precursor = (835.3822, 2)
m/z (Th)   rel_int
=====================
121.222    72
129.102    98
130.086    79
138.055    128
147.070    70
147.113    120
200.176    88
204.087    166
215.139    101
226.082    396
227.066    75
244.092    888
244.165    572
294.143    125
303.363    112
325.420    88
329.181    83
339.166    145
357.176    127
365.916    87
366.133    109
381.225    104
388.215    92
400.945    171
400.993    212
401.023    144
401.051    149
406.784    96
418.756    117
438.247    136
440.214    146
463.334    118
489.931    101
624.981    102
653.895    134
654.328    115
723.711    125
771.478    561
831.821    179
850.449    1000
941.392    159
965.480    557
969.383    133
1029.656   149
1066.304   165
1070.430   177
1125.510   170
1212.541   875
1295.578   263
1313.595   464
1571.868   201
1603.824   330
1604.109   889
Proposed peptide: ENITSC[Carbamidomethyl]DGGGGALGHPK
Certainty: almost certain
Alternatives: none close
PTMs: carbamidomethylation on C6; Error: -1.6 ppm; Matched intensity: 53%; Cleavages seen: 10 of 16; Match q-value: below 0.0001; Stretches of unproven order: E1-N2, G8-L13
Explained peaks: 850.449 (y(10)) | 244.092 (b(2)) | 1212.541 (y(13)) | 244.165 (y(2)) | 965.480 (y(11)) | 1313.595 (y(14)) | 226.082 (b(2)-H2O) | 1295.578 (y(14)-H2O) | 1125.510 (y(12)) | 440.214 (b(4)-H2O) | 339.166 (b(3)-H2O) | 438.247 (y(4)) | 357.176 (b(3)) | 147.113 (y(1)) | 381.225 (y(3)) | 215.139 (internal-IT) | 129.102 (y(1)-H2O) | 329.181 (a(3)) | 130.086 (y(1)-NH3) | 227.066 (b(2)-NH3)

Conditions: The origin of the sample is Schistosoma mansoni. Reanalysis of shotgun proteomics data from dissected esophageal fragments of adult Schistosoma mansoni worms, aimed at characterising esophageal gland proteins (such as MEG proteins) as potential vaccine antigens. The original design compared esophageal fragments with the posterior male body as a reference proteome. Dissected worm fragments were sonicated, denatured with RapiGest, reduced, alkylated and trypsin-digested; 700 ng of peptides per run were separated over a 90 min gradient on a Q Exactive HF in positive mode with Top16 DDA. Conditions of this sample: material: esophageal fragment of adult worm; time: adult, 45 days after mouse infection. Proteins were cut into peptides with trypsin. MS/MS acquired on Q Exactive HF.